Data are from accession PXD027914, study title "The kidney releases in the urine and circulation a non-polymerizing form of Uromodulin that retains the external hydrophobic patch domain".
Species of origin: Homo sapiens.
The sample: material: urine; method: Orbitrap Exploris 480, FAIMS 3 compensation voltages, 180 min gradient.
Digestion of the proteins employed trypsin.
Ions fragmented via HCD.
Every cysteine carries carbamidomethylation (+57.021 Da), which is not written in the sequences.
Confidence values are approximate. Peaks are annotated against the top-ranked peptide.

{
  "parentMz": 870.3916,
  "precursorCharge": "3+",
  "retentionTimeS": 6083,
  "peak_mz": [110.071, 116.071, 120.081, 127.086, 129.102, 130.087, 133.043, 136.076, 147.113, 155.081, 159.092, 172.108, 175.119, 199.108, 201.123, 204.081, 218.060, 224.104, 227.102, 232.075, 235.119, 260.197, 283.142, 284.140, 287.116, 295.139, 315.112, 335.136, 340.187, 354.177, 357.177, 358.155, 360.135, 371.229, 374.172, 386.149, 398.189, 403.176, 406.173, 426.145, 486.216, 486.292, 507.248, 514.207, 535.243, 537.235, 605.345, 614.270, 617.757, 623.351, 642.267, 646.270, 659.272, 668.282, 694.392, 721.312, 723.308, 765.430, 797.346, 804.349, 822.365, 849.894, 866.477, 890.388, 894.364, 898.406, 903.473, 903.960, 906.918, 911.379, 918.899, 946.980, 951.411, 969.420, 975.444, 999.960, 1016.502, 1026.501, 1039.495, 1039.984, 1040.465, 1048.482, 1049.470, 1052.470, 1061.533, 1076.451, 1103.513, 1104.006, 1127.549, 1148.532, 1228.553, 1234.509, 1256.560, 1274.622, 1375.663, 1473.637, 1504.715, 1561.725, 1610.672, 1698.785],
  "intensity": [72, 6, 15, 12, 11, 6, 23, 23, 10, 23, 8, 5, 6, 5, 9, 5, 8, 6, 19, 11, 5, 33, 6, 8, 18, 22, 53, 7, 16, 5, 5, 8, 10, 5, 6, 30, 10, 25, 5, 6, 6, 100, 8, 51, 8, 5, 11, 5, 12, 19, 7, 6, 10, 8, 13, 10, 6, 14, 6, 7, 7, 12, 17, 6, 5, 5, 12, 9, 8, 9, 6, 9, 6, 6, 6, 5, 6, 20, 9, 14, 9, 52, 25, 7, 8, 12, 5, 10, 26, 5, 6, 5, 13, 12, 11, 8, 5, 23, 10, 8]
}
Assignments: 110.07 = imm(H), 120.08 = imm(F), 127.09 = a2, 129.10 = y1-H2O, 130.09 = y1-NH3, 133.04 = imm(C(cam)), 147.11 = y1, 155.08 = b2, 159.09 = imm(W), 199.11 = int. PE-CO, 204.08 = int. CA-CO, 218.06 = int. GC, 227.10 = int. PE, 232.08 = int. CA, 235.12 = int. HP, 260.20 = y2, 284.14 = int. PW, 287.12 = a3, 315.11 = b3, 340.19 = int. PEL, 358.16 = a4, 360.14 = int. CAQ, 371.23 = y3-H2O, 386.15 = b4, 486.22 = a5, 486.29 = y4, 514.21 = b5, 535.24 = int. PWNH, 605.35 = y5-H2O, 617.76 = b11^2, 623.35 = y5, 659.27 = b12-H2O^2, 668.28 = b12^2, 694.39 = y6, 765.43 = y7, 797.35 = b7, 849.89 = y15^2, 866.48 = y8, 894.36 = b8-NH3, 898.41 = y16-NH3^2, 906.92 = y16^2, 911.38 = b8, 999.96 = y17^2, 1026.50 = y9, 1039.50 = y18-H2O^2, 1039.98 = y18-NH3^2, 1048.48 = y18^2, 1103.51 = y19-H2O^2, 1104.01 = y19-NH3^2, 1127.55 = y10, 1234.51 = b11, 1256.56 = y22^2, 1274.62 = y11, 1375.66 = y12, 1504.72 = y13, 1561.73 = y14, 1698.79 = y15
First choice: PGCAQPWNHGETFTCTAAHPELK (near certain)
Modifications: only the fixed ones
Elemental formula: C113H165N33O35S2
Calculated monoisotopic mass: 2608.1587 Da
Share of listed intensity explained: 72%
Bonds covered: 21 of 22
Termini: one end was not made by the enzyme
Residues the ladder does not order: P20-E21